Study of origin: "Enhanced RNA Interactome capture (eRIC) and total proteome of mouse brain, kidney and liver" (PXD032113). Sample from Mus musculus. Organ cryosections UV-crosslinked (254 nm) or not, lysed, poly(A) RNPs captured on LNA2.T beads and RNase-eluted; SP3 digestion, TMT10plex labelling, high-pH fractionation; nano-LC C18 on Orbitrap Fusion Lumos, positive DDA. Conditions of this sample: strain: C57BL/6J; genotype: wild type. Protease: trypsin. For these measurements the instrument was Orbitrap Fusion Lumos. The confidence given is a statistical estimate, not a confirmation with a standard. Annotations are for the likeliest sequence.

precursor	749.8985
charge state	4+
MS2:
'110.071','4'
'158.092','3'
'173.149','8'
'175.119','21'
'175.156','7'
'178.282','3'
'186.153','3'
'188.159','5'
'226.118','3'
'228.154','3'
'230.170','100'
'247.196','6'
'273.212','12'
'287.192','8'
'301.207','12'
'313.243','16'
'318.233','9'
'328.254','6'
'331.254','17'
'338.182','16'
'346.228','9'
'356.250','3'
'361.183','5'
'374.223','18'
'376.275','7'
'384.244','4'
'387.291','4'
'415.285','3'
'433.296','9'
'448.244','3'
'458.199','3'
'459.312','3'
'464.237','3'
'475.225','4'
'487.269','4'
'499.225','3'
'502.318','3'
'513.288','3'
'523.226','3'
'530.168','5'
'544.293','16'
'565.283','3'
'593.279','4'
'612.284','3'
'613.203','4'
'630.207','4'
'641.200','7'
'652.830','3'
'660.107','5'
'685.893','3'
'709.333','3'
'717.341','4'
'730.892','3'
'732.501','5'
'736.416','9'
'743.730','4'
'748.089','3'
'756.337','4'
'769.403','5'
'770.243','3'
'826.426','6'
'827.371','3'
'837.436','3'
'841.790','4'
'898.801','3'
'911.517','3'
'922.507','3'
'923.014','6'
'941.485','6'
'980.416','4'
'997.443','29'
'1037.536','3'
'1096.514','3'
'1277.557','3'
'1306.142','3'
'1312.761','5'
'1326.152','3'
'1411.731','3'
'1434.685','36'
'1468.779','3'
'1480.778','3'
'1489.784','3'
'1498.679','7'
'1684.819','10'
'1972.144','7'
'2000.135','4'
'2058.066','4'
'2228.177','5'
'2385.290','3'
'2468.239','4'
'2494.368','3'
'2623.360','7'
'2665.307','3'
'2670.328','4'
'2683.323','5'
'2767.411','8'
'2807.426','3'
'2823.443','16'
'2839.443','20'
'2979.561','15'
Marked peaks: 110.071: Imm-H, 158.092: y1-NH3+, 175.119: y1+, 230.170: cleaved tag, 287.192: b1+, 346.228: a2+, 361.183: y3+, 374.223: b2+, 458.199: y4-NH3+, 475.225: y4+, 487.269: b3+, 499.225: y10++, 502.318: int SGK(+229.16), 523.226: int P(+15.99)GASGH, 544.293: b4+, 612.284: y5+, 756.337: y7+, 827.371: y8+, 837.436: y21+++, 941.485: b23+++, 980.416: y10-NH3+, 997.443: y10+, 1312.761: b9+, 1411.731: y12+, 1684.819: y15+, 1972.144: a14+, 2000.135: b14+, 2385.290: b19+, 2623.360: y22+
Leading candidate: (+229.16)-GSP(+15.99)GP(+15.99)QGIK(+229.16)GESGK(+229.16)P(+15.99)GASGHNGER
Confidence in the match: likely